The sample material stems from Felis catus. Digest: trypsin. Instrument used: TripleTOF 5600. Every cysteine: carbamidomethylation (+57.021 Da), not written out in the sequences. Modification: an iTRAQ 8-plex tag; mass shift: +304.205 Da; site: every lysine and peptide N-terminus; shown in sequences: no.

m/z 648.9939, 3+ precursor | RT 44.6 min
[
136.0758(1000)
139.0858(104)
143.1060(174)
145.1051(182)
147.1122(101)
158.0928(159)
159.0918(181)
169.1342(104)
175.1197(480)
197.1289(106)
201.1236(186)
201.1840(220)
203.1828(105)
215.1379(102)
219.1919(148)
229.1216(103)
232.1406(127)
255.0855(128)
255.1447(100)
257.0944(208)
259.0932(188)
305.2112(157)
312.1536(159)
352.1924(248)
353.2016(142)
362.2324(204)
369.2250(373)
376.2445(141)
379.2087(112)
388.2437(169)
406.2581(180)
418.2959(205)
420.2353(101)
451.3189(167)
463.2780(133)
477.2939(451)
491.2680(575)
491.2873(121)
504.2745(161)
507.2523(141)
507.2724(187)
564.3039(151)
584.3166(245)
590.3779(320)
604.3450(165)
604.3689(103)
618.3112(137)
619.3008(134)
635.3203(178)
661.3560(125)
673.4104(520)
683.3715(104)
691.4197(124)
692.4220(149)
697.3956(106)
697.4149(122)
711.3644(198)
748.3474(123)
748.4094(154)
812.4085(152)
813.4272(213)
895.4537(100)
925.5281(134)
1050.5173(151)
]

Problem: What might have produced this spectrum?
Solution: GEITTEDFLQQFGR
Probability: 0.90
Other candidates: none

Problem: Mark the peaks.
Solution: 175.1197 = y_1, 232.1406 = y_2, 379.2087 = y_3, 507.2724 = y_4, 635.3203 = y_5, 748.4094 = y_6, 362.2324 = b_1, 491.2680 = b_2, 604.3689 = b_3, 1050.5173 = b_7, 158.0928 = y_1-NH3, 618.3112 = y_5-NH3, 463.2780 = a_2, 305.2112 = tag ion
Likely interfering peptide: TALTYYLDITNPPR (3+, m/z 648.02): 369.2250 = y_3, 477.2939 = b_2, 584.3166 = y_5, 590.3779 = b_3, 697.3956 = y_6